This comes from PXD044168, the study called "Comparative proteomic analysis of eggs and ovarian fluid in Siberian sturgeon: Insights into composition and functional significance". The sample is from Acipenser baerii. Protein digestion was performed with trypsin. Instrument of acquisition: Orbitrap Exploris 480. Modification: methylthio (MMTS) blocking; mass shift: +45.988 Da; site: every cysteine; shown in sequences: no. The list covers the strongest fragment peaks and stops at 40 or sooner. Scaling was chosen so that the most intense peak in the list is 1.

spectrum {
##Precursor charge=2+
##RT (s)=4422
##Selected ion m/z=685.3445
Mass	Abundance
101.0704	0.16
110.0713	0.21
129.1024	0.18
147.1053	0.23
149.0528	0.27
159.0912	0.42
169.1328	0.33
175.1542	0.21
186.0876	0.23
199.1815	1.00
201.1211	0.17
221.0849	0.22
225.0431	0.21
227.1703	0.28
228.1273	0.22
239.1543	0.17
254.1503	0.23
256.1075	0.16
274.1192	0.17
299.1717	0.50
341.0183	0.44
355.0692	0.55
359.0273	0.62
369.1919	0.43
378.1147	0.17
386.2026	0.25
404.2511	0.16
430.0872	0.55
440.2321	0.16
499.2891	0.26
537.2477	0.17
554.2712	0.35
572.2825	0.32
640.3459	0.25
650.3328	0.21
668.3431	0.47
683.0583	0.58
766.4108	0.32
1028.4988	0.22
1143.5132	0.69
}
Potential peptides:
- IIDCLFNTVTGK [0.90]
Mods: only the fixed ones
Formula: C60H100N14O18S2
Monoisotopic mass: 1368.6781 Da
Error: -2.7 ppm
Explained intensity: 20%
Bond coverage: 4 of 11
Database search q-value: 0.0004
Protein match: UDP-glucose 6-dehydrogenase (EOD39_6744, A0A444U956)
Fragment assignments:
mz,ion
129.1024,y1-H2O
199.1815,a2
404.2511,y4
766.4108,y7
1028.4988,y9
1143.5132,y10